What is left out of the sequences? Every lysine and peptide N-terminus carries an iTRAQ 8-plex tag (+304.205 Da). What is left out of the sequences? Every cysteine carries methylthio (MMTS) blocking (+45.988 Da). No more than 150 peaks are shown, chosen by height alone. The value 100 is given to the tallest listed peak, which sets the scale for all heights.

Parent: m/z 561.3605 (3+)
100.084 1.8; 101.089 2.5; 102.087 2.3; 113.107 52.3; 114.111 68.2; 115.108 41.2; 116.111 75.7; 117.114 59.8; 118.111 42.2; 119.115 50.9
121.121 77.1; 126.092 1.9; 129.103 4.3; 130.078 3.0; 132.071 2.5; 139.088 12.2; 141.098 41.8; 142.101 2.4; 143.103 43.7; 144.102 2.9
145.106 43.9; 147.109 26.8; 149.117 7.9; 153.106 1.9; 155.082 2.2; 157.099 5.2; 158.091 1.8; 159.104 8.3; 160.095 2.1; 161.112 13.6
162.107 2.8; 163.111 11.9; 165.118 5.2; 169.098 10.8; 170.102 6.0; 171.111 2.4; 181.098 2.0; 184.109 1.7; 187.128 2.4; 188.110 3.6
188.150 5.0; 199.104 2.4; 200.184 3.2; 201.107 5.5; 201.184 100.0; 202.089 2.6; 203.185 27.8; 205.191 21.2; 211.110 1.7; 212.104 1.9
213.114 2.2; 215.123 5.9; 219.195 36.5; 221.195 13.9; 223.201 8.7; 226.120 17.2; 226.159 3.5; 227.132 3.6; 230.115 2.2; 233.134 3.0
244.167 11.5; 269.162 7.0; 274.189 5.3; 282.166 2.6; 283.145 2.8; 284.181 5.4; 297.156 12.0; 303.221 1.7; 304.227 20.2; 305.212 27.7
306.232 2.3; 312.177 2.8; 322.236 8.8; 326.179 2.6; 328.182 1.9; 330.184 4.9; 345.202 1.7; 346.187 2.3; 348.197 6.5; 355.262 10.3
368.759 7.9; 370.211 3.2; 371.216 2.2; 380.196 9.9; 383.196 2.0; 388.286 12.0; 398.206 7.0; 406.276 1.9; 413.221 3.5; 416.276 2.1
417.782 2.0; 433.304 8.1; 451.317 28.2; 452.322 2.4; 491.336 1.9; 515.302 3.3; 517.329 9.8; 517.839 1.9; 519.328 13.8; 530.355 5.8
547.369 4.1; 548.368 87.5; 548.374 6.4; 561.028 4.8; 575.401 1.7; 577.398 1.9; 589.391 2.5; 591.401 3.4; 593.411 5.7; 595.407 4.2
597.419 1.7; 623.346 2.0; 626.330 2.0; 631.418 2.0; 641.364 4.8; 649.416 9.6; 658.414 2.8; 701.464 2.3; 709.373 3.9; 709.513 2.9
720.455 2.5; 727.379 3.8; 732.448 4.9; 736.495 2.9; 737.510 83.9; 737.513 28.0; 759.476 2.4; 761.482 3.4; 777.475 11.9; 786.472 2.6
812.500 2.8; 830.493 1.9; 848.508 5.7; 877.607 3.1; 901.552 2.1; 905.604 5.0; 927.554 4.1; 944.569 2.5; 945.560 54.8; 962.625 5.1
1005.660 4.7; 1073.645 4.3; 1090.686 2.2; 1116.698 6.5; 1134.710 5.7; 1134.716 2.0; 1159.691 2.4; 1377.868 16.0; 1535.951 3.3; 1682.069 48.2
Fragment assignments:
451.317,y1
226.159,y1++
548.374,y2
649.416,y3
720.455,y4
777.475,y5
848.508,y6
945.560,y7
737.513,b1
417.782,b2++
905.604,b3
962.625,b4
517.329,b5++
1134.710,b6
433.304,y1-H2O
759.476,y5-H2O
830.493,y6-H2O
927.554,y7-H2O
1116.698,b6-H2O
709.513,a1
877.607,a3
1682.069,precursor
305.212,cleaved tag
113.107,tag reporter
114.111,tag reporter
115.108,tag reporter
116.111,tag reporter
117.114,tag reporter
118.111,tag reporter
119.115,tag reporter
121.121,tag reporter
452.322,y1 13C
ID: KPAGATPK
Posterior probability: 99%
Modifications: only the fixed ones; Theoretical neutral mass: 1681.0655 Da; Cleavages seen: 7 of 7; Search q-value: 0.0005; Observed mass: 1681.060 Da

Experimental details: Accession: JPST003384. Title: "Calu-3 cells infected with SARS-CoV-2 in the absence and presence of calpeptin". Species: Homo sapiens. The protein sample was treated with trypsin for digestion. These spectra were measured on TripleTOF 5600.